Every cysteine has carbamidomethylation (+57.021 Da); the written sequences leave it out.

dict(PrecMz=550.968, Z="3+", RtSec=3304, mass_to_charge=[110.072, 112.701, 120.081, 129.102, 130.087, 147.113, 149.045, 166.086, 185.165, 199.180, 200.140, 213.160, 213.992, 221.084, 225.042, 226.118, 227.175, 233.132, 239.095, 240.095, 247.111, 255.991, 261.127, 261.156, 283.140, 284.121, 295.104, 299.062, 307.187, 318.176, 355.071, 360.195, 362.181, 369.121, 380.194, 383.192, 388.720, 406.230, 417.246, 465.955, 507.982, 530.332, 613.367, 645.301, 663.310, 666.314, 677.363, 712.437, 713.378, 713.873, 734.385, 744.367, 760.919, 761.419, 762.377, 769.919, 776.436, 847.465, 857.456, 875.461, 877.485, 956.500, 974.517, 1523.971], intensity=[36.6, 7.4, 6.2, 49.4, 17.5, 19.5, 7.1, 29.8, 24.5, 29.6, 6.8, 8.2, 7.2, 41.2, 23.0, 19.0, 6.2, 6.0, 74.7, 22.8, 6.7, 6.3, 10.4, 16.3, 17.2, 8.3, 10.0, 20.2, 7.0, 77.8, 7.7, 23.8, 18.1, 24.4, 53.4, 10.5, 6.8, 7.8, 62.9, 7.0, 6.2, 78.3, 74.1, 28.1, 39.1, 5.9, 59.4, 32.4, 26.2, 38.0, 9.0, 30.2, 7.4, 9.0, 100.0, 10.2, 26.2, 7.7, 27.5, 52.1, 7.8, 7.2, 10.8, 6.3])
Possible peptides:
1. ELHPGEVLVM[+15.9949]LVGNK (0.99)
Modified residues: oxidation on M10; Elemental formula: C73H123N19O22S; Protein's organism: Homo sapiens
Annotation:
  147.11 y1
  261.16 y2
  318.18 y3
  417.25 y4
  530.33 y5
  677.36 y6
  776.44 y7
  388.72 y7++
  761.42 y14++
  380.19 b3
  663.31 b6
  762.38 b7
  875.46 b8
  129.10 y1-H2O
  130.09 y1-NH3
  613.37 y6-CH4SO
  712.44 y7-CH4SO
  362.18 b3-H2O
  645.30 b6-H2O
  744.37 b7-H2O
  857.46 b8-H2O
  734.39 a7
  847.47 a8
  185.17 VL-CO internal
  213.16 VL internal
  233.13 M[+15.9949]L-CO internal
  247.11 VM[+15.9949] internal
  261.13 M[+15.9949]L internal
  284.12 PGE internal
  360.20 LVM[+15.9949] internal
  383.19 PGEV internal
  110.07 imm(H)

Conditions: Source species: Homo sapiens. Fragmentation | HCD.